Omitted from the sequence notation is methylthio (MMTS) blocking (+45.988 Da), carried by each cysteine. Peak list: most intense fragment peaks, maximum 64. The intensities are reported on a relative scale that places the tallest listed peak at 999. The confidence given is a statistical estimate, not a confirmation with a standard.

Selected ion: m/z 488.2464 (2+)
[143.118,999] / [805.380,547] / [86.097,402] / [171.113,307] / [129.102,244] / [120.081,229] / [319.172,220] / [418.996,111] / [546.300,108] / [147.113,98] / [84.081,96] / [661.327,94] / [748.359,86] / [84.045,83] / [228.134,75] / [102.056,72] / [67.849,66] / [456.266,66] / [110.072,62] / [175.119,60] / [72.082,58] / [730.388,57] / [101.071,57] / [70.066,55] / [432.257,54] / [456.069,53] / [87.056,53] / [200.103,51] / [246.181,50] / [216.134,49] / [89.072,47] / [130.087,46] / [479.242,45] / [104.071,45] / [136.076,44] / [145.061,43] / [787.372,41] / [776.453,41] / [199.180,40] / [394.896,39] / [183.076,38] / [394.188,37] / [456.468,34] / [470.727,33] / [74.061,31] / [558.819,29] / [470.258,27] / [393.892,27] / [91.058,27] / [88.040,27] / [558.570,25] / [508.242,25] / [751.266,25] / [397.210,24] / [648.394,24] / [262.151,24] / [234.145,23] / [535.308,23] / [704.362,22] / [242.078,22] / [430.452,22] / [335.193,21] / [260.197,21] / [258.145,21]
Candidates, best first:
1. GLGSDNIGSR: 99%
Modifications: none
Mass error: +0.1 ppm
Share of listed intensity explained: 58%
Cleavages seen: 8 of 9
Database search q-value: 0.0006
Protein: RNA-binding protein 10 (RBM10, P98175)
Position in protein: 855-864
Observed mass: 974.478 Da
Assignments: 143.118 is a2, 805.380 is y8, 86.097 is immonium L/I, 171.113 is b2, 319.172 is y3, 546.300 is y5, 661.327 is y6, 748.359 is y7, 228.134 is b3, 175.119 is y1, 432.257 is y4, 87.056 is immonium N, 479.242 is precursor-18^2, 145.061 is internal-GS, 787.372 is y8-18, 394.188 is y8-18^2, 88.040 is immonium D, 262.151 is y2, 258.145 is internal-LGS

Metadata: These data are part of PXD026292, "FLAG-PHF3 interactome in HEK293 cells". The sample originates from Homo sapiens. Experimental condition: strain: HEK293T; material: cells (anti-FLAG immunoprecipitate); time: 48 h after transfection. Enzymatic digestion was performed using trypsin. Which instrument and fragmentation? Q Exactive and HCD.